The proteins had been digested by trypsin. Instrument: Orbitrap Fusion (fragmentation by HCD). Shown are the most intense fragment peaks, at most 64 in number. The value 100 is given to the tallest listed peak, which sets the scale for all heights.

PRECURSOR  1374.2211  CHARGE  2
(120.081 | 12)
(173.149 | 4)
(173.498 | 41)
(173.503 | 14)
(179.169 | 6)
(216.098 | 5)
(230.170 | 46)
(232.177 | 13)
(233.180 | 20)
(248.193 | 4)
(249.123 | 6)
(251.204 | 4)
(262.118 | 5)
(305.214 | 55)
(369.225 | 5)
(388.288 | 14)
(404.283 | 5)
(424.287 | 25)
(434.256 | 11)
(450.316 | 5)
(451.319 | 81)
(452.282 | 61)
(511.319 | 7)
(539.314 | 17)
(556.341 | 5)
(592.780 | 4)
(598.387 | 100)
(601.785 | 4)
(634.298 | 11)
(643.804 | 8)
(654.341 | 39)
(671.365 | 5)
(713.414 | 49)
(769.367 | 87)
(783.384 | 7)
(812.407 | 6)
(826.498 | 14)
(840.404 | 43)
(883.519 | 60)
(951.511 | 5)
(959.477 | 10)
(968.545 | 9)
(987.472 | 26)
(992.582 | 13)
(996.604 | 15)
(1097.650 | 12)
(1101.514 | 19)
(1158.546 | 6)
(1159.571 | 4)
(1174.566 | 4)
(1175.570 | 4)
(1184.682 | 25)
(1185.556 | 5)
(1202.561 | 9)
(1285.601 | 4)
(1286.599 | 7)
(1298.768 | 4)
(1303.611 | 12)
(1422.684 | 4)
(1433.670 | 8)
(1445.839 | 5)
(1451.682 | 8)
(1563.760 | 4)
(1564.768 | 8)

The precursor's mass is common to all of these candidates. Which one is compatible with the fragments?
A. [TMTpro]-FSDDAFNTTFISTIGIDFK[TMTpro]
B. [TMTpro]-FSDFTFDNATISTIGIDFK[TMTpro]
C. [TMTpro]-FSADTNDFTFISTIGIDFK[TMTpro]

Which one? A, [TMTpro]-FSDDAFNTTFISTIGIDFK[TMTpro].

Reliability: firm
Fragment assignments: y(1) at 451.319, y(2) at 598.387, y(3) at 713.414, y(4) at 826.498, y(5) at 883.519, y(6) at 996.604, y(7) at 1097.650, y(8) at 1184.682, b(1) at 452.282, b(2) at 539.314, b(3) at 654.341, b(4) at 769.367, b(5) at 840.404, b(6) at 987.472, b(7) at 1101.514, b(8) at 1202.561, b(9) at 1303.611, b(11) at 1563.760, b(9)-H2O at 1285.601, a(1) at 424.287, a(2) at 511.319, a(5) at 812.407, a(6) at 959.477, a(8) at 1174.566, int(NT) at 216.098, int(TF) at 249.123, int(FN) at 262.118, F immonium at 120.081, tag ion at 305.214, a(8) 13C at 1175.570